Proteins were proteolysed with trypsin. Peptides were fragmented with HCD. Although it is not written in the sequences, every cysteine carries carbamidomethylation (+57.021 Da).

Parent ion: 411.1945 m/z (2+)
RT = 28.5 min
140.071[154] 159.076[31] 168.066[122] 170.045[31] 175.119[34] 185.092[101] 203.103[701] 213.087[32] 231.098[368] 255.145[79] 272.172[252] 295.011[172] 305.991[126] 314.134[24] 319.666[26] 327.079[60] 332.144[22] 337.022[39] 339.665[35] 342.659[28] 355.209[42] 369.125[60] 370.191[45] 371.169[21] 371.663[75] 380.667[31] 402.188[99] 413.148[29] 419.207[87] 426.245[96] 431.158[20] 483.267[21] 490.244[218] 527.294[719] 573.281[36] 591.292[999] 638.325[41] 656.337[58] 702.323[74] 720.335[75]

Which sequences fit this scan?
1) TETAM[Oxidation]PR, 0.99

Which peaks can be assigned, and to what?
175.119 y1; 203.103 a2; 213.087 b2-H2O; 231.098 b2; 255.145 y2-NH3; 272.172 y2; 314.134 b3-H2O; 332.144 b3; 355.209 y3-CH4SO; 402.188 parent-H2O^2; 419.207 y3; 426.245 y4-CH4SO; 490.244 y4; 527.294 y5-CH4SO; 573.281 y5-H2O; 591.292 y5; 656.337 y6-CH4SO; 702.323 y6-H2O; 720.335 y6

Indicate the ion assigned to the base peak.
m/z 591.292, ion y5, the last 5 residues (TAMPR), charge 1+.

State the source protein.
DNA replication complex GINS protein PSF3 (GINS3, Q9BRX5), residues 36 to 42.